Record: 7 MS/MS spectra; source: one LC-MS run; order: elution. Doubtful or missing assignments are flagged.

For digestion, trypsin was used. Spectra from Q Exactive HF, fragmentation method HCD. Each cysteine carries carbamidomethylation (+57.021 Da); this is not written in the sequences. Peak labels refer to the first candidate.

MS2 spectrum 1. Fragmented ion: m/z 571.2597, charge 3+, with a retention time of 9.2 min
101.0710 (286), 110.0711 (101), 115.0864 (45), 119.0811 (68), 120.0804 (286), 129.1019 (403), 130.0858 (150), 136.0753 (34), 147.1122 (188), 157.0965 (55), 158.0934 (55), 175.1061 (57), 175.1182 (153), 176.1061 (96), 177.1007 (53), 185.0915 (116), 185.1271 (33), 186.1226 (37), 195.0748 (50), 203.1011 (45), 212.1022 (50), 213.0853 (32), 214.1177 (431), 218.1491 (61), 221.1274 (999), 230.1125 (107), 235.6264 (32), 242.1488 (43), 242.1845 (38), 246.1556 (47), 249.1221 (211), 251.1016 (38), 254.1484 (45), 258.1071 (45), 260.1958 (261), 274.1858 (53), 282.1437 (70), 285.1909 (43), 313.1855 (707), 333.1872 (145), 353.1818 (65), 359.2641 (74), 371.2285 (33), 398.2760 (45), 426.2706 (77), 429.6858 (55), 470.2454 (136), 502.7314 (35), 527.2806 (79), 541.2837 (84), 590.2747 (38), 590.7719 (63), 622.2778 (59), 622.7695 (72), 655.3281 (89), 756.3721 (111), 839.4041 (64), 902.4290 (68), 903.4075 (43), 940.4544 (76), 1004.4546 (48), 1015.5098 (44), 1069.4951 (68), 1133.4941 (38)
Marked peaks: 175.1182 is y1; 246.1556 is y2; 333.1872 is y3; 470.2454 is y4; 235.6264 is y4++; 541.2837 is y5; 655.3281 is y6; 756.3721 is y7; 903.4075 is y8; 1004.4546 is y9; 502.7314 is y9++; 1133.4941 is y10; 249.1221 is b2; 158.0934 is y1-NH3; 839.4041 is y8-CH4SO; 940.4544 is y9-CH4SO; 1069.4951 is y10-CH4SO; 622.2778 is y11-H2O++; 622.7695 is y11-NH3++; 221.1274 is a2; 101.0710 is imm. Q; 110.0711 is imm. H; 120.0804 is imm. F
Possible peptides:
1) TFTTQETM(ox)TNAHSAR - 99%
Modified residues: oxidation on M8; Molecular formula: C69H110N22O27S; Calculated mass: 1710.7631 Da; Measured neutral mass: 1710.757 Da

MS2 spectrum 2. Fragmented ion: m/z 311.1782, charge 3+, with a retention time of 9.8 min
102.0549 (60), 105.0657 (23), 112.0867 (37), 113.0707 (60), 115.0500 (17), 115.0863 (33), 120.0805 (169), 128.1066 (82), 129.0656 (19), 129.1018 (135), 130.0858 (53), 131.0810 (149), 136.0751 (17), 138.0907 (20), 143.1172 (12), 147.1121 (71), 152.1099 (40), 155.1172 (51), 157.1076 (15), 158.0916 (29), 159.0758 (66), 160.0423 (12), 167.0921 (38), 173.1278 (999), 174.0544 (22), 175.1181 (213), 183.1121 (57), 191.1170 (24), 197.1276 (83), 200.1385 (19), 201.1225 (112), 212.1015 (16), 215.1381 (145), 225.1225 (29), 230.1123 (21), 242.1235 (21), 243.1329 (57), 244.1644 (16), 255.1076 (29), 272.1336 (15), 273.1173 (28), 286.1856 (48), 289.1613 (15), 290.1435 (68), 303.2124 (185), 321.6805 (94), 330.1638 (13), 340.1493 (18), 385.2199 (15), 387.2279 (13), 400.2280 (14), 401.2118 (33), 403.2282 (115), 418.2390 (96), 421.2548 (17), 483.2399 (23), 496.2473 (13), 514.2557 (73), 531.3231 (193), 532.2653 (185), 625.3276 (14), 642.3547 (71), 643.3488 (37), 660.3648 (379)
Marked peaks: 147.1121 is y1; 303.2124 is y2; 152.1099 is y2++; 418.2390 is y3; 531.3231 is y4; 660.3648 is y5; 387.2279 is y6++; 159.0758 is b2; 129.1018 is y1-H2O; 130.0858 is y1-NH3; 286.1856 is y2-NH3; 400.2280 is y3-H2O; 401.2118 is y3-NH3; 642.3547 is y5-H2O; 321.6805 is y5-H2O++; 131.0810 is a2; 244.1644 is a3; 330.1638 is int SIE; 385.2199 is int IDR; 514.2557 is int EIDR; 102.0549 is imm. E; 112.0867 is imm. R-NH3
Possible peptides:
1) ASIEIDRK - 99%
Modified residues: none; Molecular formula: C39H70N12O14; Calculated mass: 930.5134 Da; Measured neutral mass: 930.513 Da

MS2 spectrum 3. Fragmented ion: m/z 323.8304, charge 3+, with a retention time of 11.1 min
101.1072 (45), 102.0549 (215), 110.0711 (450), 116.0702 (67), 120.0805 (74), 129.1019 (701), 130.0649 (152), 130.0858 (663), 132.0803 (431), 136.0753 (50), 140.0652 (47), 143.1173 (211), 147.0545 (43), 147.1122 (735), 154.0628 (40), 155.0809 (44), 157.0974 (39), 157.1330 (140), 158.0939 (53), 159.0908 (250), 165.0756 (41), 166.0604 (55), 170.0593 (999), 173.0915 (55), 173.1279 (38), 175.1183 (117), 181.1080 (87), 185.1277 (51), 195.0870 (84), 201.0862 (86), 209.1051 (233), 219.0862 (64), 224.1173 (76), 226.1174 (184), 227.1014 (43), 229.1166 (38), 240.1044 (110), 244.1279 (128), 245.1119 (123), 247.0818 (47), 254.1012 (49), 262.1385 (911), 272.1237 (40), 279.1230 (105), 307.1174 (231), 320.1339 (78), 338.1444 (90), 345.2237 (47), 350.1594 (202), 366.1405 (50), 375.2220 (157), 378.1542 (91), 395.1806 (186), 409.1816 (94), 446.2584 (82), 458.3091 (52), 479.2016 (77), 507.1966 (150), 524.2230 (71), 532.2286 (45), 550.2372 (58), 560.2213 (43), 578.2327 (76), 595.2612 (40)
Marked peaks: 147.1122 is y1; 262.1385 is y2; 375.2220 is y3; 446.2584 is y4; 395.1806 is b3; 524.2230 is b4; 595.2612 is b5; 129.1019 is y1-H2O; 130.0858 is y1-NH3; 244.1279 is y2-H2O; 245.1119 is y2-NH3; 272.1237 is int AEA; 320.1339 is int HAE-H2O; 338.1444 is int HAE; 409.1816 is int HAEA; 101.1072 is imm. K; 102.0549 is imm. E; 110.0711 is imm. H; 159.0908 is imm. W
Possible peptides:
1) WHAEAIDK - 99%
Modified residues: none; Molecular formula: C44H64N12O13; Calculated mass: 968.4716 Da; Measured neutral mass: 968.469 Da

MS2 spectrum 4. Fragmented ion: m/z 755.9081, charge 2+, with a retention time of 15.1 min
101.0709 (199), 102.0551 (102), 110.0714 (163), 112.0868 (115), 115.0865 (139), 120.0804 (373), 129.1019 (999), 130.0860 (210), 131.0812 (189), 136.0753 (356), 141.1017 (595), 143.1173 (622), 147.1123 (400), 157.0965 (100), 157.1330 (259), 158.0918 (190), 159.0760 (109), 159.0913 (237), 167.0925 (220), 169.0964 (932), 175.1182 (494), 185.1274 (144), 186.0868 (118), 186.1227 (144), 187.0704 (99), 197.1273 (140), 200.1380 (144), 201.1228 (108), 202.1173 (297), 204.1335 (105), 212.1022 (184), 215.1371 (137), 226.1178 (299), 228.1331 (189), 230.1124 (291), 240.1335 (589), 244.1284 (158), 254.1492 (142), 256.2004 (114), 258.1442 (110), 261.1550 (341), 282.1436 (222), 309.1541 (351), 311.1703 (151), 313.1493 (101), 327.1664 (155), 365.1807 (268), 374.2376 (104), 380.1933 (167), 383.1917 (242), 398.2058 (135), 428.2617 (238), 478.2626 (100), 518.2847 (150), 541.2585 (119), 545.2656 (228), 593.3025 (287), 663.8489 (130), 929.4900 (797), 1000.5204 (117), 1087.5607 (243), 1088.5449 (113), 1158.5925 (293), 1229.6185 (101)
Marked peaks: 147.1123 is y1; 518.2847 is y4; 929.4900 is y8; 1000.5204 is y9; 1087.5607 is y10; 1158.5925 is y11; 1229.6185 is y12; 663.8489 is y13++; 185.1274 is b2; 129.1019 is y1-H2O; 130.0860 is y1-NH3; 258.1442 is y2-H2O; 157.1330 is a2; 101.0709 is imm. Q; 102.0551 is imm. E
Possible peptides:
1) ALPAASAPQSVELEK - 99%
Modified residues: none; Molecular formula: C66H111N17O23; Calculated mass: 1509.8039 Da; Measured neutral mass: 1509.802 Da

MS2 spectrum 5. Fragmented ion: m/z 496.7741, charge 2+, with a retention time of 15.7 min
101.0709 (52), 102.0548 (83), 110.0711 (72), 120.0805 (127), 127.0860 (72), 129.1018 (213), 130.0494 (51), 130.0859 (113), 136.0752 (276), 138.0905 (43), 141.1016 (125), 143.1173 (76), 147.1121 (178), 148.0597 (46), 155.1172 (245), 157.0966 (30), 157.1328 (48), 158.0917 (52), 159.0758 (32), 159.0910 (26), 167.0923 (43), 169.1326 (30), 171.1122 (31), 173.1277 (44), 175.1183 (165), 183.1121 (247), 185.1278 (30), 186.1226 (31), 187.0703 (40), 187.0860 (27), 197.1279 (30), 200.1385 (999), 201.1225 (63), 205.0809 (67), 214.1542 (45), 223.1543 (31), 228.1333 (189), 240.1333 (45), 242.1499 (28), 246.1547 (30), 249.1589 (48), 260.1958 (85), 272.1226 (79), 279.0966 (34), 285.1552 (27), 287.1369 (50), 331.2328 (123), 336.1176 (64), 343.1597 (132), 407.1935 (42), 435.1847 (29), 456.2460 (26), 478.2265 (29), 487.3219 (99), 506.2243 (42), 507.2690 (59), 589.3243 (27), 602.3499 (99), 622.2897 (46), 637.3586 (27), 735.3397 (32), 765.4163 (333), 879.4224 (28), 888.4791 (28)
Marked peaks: 147.1121 is y1; 260.1958 is y2; 331.2328 is y3; 487.3219 is y5; 602.3499 is y6; 765.4163 is y7; 228.1333 is b2; 506.2243 is b4; 129.1018 is y1-H2O; 130.0859 is y1-NH3; 200.1385 is a2; 478.2265 is a4; 143.1173 is int VA-CO; 157.0966 is int GV; 157.1328 is int AL-CO; 171.1122 is int VA; 185.1278 is int AL; 272.1226 is int DGV; 279.0966 is int YD; 336.1176 is int YDG; 343.1597 is int DGVA; 435.1847 is int YDGV; 136.0752 is imm. Y
Possible peptides:
1) NLYDGVALK - 50%
2) NLYDGVAIK - 50%
The sequence fits with Ile and with Leu.
Measured neutral mass: 991.534 Da

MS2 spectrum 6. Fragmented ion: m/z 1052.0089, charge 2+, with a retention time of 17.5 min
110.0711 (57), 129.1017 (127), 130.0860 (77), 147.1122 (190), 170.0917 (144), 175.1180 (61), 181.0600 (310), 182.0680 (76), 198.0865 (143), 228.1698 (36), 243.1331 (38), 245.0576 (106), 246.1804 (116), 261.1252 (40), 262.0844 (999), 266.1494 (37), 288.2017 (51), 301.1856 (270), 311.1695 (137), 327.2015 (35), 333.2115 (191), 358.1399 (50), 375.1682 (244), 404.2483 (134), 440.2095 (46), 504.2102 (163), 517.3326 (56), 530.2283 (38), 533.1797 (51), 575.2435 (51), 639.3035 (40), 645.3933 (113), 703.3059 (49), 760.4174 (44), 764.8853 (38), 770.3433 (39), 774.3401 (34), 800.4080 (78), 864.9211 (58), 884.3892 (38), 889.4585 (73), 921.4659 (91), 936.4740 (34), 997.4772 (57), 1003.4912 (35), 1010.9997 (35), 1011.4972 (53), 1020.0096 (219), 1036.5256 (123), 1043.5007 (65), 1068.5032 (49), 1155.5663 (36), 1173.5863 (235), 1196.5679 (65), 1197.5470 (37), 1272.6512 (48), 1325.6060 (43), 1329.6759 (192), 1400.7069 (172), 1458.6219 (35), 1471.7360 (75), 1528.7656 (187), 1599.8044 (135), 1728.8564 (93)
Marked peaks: 147.1122 is y1; 246.1804 is y2; 333.2115 is y3; 404.2483 is y4; 517.3326 is y5; 645.3933 is y6; 760.4174 is y7; 889.4585 is y8; 1036.5256 is y9; 1173.5863 is y10; 1272.6512 is y11; 1329.6759 is y12; 1400.7069 is y13; 1471.7360 is y14; 1528.7656 is y15; 764.8853 is y15++; 1599.8044 is y16; 800.4080 is y16++; 1728.8564 is y17; 864.9211 is y17++; 921.4659 is y18++; 262.0844 is b2; 375.1682 is b3; 504.2102 is b4; 575.2435 is b5; 703.3059 is b7; 774.3401 is b8; 1458.6219 is b14; 129.1017 is y1-H2O; 130.0860 is y1-NH3; 228.1698 is y2-H2O; 1155.5663 is y10-H2O; 198.0865 is b2-CH4SO; 245.0576 is b2-NH3; 311.1695 is b3-CH4SO; 358.1399 is b3-NH3; 440.2095 is b4-CH4SO; 639.3035 is b7-CH4SO; 1003.4912 is b11-CH4SO; 1020.0096 is precursor-CH4SO++; 1043.5007 is precursor-NH3++; 243.1331 is int IE; 261.1252 is int M(ox)I; 110.0711 is imm. H
Possible peptides:
1) NM(ox)IEAGAAGVHFEDQLASVK - 99%
Modified residues: oxidation on M2; Molecular formula: C90H143N25O31S; Calculated mass: 2102.0103 Da; Measured neutral mass: 2102.003 Da

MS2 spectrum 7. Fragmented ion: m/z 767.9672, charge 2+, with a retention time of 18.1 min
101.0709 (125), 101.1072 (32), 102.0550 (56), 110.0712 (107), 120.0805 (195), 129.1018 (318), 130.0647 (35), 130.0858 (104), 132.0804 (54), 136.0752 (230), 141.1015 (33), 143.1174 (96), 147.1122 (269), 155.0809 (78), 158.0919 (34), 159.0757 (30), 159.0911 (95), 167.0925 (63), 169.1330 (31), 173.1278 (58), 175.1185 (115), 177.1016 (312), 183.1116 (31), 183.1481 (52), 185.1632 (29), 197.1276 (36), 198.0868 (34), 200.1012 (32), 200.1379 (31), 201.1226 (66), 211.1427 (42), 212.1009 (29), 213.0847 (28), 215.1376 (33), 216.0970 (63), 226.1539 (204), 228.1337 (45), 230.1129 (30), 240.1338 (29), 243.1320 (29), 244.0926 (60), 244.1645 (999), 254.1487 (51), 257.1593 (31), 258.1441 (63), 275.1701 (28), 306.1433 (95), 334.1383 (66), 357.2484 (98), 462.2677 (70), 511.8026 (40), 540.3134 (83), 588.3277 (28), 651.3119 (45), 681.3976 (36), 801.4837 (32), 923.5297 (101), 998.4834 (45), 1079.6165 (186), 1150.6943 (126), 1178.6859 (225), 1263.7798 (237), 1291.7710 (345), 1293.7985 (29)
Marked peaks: 147.1122 is y1; 244.1645 is y2; 357.2484 is y3; 201.1226 is b2; 681.3976 is b6; 923.5297 is b8; 462.2677 is b8++; 511.8026 is b9++; 1079.6165 is b10; 540.3134 is b10++; 1178.6859 is b11; 1291.7710 is b12; 129.1018 is y1-H2O; 130.0858 is y1-NH3; 226.1539 is y2-H2O; 183.1116 is b2-H2O; 173.1278 is a2; 1150.6943 is a11; 1263.7798 is a12; 183.1481 is int PL-CO; 200.1379 is int LN-CO; 211.1427 is int PL; 215.1376 is int IE-CO; 228.1337 is int LN; 243.1320 is int IE; 101.1072 is imm. K; 102.0550 is imm. E
Possible peptides:
1) TVRPLNIEVGVLPK - 99%
Modified residues: none; Molecular formula: C70H123N19O19; Calculated mass: 1533.9243 Da; Measured neutral mass: 1533.920 Da